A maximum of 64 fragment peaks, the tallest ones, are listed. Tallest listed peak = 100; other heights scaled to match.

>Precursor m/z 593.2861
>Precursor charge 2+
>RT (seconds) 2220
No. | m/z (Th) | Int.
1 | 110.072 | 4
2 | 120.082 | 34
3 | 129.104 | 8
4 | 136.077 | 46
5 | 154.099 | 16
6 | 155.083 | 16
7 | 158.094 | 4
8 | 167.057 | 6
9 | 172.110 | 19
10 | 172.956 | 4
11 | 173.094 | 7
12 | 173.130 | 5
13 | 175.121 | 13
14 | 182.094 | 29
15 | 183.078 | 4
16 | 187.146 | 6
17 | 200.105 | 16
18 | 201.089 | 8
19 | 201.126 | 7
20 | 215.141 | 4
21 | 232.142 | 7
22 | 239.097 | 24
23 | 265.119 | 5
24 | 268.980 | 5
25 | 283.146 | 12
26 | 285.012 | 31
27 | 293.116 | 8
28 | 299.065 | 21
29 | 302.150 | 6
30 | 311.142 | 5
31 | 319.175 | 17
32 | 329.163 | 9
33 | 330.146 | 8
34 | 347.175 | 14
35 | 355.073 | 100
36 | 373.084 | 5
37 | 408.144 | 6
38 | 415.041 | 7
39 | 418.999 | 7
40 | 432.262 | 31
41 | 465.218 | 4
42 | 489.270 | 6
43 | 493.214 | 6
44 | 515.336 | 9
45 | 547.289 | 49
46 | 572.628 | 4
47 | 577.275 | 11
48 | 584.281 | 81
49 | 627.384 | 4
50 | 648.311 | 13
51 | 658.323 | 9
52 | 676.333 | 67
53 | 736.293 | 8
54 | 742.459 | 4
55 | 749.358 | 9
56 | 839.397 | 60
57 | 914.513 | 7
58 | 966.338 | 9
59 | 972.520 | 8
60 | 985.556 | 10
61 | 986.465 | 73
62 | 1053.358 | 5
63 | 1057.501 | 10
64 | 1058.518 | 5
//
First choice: QAFYEDLSGR
Estimated confidence: confident, 99%
Modifications: none
Elemental formula: C52H76N14O18
Mass error: +9.6 ppm
Explained intensity: 63%
Bonds covered: 9 of 9
From protein: Protein Aster-B (GRAMD1B, Q3KR37)
Location: 365-374
Order not fixed by the main ion series: none
Fragment annotation:
ion	m/z
imm. F	120.08
imm. Y	136.08
y1-NH3+	158.09
a2+	172.11
internal LS-CO	173.13
y1+	175.12
b2-H2O+	182.09
b2-NH3+	183.08
b2+	200.11
internal LS	201.13
y2+	232.14
internal YE-CO	265.12
internal FY-CO	283.15
internal YE	293.12
y3-NH3+	302.15
internal FY	311.14
y3+	319.18
b3-H2O+	329.16
b3-NH3+	330.15
b3+	347.18
internal YED	408.14
y4+	432.26
b4-NH3+	493.21
y5+	547.29
p-H2O++	584.28
y6-H2O+	658.32
y6+	676.33
y7+	839.40
y8+	986.47
y9+	1057.50

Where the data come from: Sample: Homo sapiens. Precursors were fragmented using HCD.